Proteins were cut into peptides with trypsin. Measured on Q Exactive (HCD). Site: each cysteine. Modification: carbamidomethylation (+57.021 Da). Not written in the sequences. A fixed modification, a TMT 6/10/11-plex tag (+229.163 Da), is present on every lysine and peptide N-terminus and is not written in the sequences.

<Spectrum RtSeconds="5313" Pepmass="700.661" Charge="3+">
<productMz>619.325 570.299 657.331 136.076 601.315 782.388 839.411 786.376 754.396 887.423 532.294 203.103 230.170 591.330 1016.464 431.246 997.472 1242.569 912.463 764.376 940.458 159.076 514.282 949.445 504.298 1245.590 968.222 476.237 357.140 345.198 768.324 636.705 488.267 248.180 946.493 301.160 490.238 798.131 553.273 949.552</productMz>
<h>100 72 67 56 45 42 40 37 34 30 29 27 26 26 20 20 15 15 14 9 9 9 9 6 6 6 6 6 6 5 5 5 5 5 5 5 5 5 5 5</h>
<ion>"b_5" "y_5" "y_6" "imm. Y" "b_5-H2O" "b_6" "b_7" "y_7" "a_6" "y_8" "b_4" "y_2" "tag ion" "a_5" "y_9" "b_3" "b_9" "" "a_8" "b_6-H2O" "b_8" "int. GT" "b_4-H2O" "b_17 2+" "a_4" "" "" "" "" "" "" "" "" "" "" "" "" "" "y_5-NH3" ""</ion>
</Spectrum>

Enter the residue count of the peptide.
Its length is 19 residues.

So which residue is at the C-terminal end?
Serine (S).

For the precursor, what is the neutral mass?
From (m/z − 1.00728) × 3 we get 2098.961 Da.

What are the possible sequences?
* GGSTSYGTGSETESPRNPS | firm

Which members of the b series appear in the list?
b3, b4, b5, b6, b7, b8, b9 and b17.

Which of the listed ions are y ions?
y2, y5, y6, y7, y8 and y9.

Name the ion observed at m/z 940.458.
The ion b_8 accounts for m/z 940.458: the first 8 residues (GGSTSYGT), charge 1+.

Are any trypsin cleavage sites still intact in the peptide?
1, on the C-terminal side of R16.